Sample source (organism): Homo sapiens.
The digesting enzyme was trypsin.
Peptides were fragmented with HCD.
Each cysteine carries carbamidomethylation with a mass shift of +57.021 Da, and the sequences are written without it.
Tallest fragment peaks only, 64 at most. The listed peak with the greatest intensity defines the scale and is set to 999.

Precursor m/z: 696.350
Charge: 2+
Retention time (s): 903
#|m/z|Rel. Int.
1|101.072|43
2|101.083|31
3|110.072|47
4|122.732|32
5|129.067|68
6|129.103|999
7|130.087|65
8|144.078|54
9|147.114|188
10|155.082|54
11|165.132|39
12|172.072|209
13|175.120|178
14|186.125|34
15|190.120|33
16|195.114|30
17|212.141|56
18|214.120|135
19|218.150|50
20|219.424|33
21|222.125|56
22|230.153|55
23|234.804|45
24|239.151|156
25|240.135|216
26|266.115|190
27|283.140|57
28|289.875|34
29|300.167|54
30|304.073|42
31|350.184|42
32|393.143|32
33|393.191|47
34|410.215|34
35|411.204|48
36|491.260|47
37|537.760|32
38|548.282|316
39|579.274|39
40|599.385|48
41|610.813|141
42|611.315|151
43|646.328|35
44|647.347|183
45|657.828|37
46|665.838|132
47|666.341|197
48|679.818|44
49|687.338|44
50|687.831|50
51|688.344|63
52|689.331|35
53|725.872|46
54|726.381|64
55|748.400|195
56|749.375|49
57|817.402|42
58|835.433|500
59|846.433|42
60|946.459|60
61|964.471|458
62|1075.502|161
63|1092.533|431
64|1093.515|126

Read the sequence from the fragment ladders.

Precursor: m/z 696.350; charge: 2+; neutral mass: 1390.685 Da.

We read the y series from the C-terminus, starting from water plus a proton (19.018):
y1 175.120: +156.102 = R
y? 491.260: +316.140 = tentatively C(+57.02) + R, order unknown
y? 548.282: +57.022 = G
y? 647.347: +99.065 = V
y? 748.400: +101.053 = T
y? 835.433: +87.033 = S
y? 964.471: +129.038 = E
y? 1092.533: +128.062 = Q
Beyond the last y ion, up to the whole peptide (MH+): 299.16 = tentatively L/I + W, order unknown

b series, read from the N-terminus, beginning at a proton (1.007):
b? 172.072: +171.065 = tentatively G + N, order unknown
b? 300.167: +128.095 = K

Partial sequence: {171.065}KQESTVG{316.140}R.

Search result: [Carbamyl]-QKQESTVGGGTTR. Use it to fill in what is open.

Gap 171.065 -> [Carbamyl]-Q (171.064)
Gap 316.140 -> GGTT (316.138)
Peptide mass: 1390.680 Da (calculated).

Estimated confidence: 0.99
Fragment matches:
y9: 835.433
y10: 964.471
y11: 1092.533
y6: 548.282
b1: 172.072
y8: 748.400
y7: 647.347
y1: 175.120
y11-NH3: 1075.502
y12²⁺ isotope: 611.315
y12²⁺: 610.813
int. VGG: 214.120
y10-H2O: 946.459
b2-NH3: 283.140
a1: 144.078
b2: 300.167
precursor-NH3²⁺: 687.831
b3-NH3: 411.204
y5: 491.260
precursor-H2O²⁺: 687.338
imm(Q): 101.072
b3-H2O: 410.215
y11-H2O²⁺: 537.760